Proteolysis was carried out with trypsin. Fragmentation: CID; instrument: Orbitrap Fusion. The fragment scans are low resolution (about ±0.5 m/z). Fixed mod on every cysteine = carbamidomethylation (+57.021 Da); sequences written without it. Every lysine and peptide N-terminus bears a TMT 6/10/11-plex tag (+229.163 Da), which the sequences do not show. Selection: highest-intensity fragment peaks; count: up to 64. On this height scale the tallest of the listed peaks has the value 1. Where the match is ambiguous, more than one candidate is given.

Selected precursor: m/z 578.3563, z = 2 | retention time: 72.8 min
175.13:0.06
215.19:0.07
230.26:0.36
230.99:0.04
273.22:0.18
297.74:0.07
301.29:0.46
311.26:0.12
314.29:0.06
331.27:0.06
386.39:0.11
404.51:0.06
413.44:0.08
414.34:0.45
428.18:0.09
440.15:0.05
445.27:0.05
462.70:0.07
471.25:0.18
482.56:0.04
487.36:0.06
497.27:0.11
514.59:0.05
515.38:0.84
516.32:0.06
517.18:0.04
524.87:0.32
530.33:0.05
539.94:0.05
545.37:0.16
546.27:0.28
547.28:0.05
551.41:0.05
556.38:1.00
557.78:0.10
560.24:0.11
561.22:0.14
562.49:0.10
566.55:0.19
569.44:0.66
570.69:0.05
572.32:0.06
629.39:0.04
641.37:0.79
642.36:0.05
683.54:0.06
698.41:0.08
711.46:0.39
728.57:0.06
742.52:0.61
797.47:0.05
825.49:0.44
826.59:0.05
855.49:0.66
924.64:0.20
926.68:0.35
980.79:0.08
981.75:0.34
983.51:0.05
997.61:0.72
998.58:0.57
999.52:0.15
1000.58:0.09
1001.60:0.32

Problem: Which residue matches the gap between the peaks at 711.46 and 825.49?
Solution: Here the gap is 114.03, a match for asparagine (N) with its residue mass of 114.04.

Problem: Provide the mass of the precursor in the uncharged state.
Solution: In daltons, 1154.698, from (m/z − 1.00728) × 2.

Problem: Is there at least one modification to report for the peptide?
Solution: None.

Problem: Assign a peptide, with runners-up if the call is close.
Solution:
1) ALTPVNVGR (confidence 99%)

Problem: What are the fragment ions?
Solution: y1+ (175.13); y2-NH3+ (215.19); a1+ (273.22); b1+ (301.29); y3-NH3+ (314.29); y3+ (331.27); a2+ (386.39); b2+ (414.34); y4-NH3+ or y8++ (428.18); y4+ (445.27); a3+ (487.36); b3-H2O+ (497.27); b3+ (515.38); b3+ isotope (516.32); p-H2O++ (569.44); y6+ (641.37); y6+ isotope (642.36); a5+ (683.54); b5+ (711.46); y7+ (742.52); b6+ (825.49); b6+ isotope (826.59); y8+ (855.49); b7+ (924.64); b8+ (981.75)

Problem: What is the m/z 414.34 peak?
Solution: m/z 414.34 is b2+: the first 2 residues (AL), charge 1+.

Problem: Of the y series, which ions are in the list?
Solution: y1, y3, y4, y6, y7 and y8.